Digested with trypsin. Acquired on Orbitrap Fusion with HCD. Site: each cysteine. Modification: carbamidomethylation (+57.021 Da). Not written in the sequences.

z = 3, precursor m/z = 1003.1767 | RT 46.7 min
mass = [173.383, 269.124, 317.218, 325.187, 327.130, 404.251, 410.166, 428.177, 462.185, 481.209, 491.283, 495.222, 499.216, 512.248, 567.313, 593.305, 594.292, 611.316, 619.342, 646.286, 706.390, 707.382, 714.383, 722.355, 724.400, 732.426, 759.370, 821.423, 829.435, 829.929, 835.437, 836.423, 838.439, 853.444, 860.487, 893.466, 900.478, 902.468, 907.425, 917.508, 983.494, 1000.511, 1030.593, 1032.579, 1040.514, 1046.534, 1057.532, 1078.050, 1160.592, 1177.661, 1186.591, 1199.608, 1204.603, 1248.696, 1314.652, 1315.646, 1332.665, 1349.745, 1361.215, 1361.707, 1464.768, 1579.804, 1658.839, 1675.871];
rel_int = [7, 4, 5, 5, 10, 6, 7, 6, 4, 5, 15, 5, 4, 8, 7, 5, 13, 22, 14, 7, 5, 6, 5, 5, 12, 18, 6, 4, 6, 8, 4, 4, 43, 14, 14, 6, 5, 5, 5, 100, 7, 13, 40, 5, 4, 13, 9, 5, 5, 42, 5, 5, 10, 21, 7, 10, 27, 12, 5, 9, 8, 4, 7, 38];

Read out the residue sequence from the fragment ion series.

Given a precursor m/z of 1003.1767 and a charge of 3+, the neutral mass equals 3006.508 Da.

From a start of water plus a proton (19.018), the y ions read from the C-terminal end:
y? 317.218: +298.200 = an unread stretch
y? 404.251: +87.033 = S
y? 491.283: +87.032 = S
y? 619.342: +128.059 = Q
y? 732.426: +113.084 = L/I
y? 860.487: +128.061 = Q
y? 917.508: +57.021 = G
y? 1030.593: +113.085 = L/I
y? 1177.661: +147.068 = F
y? 1248.696: +71.035 = A
y? 1349.745: +101.049 = T
y? 1464.768: +115.023 = D
y? 1675.871: +211.103 = tentatively N + P, order unknown
The last y ion falls 1331.64 short of MH+, which corresponds to an unread stretch

Take a proton (1.007) as the start and read the b series from the N-terminus:
b? 512.248: +511.241 = an unread stretch
b? 611.316: +99.068 = V
b? 724.400: +113.084 = L/I
b? 853.444: +129.044 = E
b? 1000.511: +147.067 = F
b? 1057.532: +57.021 = G
b? 1204.603: +147.071 = F
b? 1332.665: +128.062 = Q

Putting the steps together: [511.241]VLEFGFQ[211.103]DTAFLGQLQSS[298.200]. This is not a full sequence. L is written for L/I.

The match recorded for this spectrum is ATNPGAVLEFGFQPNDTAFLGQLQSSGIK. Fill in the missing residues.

511.241: ATNPGA, 511.239 by calculation
211.103: PN, 211.096 by calculation
298.200: GIK, 298.200 by calculation
Peptide mass: 3006.509 Da (calculated).

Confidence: almost certain, 99%
What each peak is:
917.508  y9
838.439  y16^2+
1177.661  y11
1030.593  y10
1675.871  y16
1332.665  b13
611.316  b7
1248.696  y12
732.426  y7
491.283  y5
860.487  y8
619.342  y6
853.444  b9
1000.511  b10
594.292  b7-NH3
724.400  b8
1349.745  y13
1315.646  b13-NH3
1204.603  b12
327.130  internal-PND
1057.532  b11
512.248  b6
829.929  y16-NH3^2+
1464.768  y14
646.286  internal-PNDTAF
1314.652  b13-H2O
567.313  internal-PGAVLE
1658.839  y16-NH3
983.494  b10-NH3
404.251  y4
893.466  y17-H2O^2+
829.435  y16-H2O^2+
428.177  internal-PNDT
900.478  y9-NH3
1186.591  b12-H2O
481.209  internal-EFGF
593.305  b7-H2O
317.218  y3
1078.050  y20^2+
706.390  b8-H2O
902.468  y17^2+
325.187  internal-PGAV
495.222  b6-NH3
836.423  b9-NH3
269.124  b3-H2O
499.216  internal-PNDTA
835.437  b9-H2O
1040.514  b11-NH3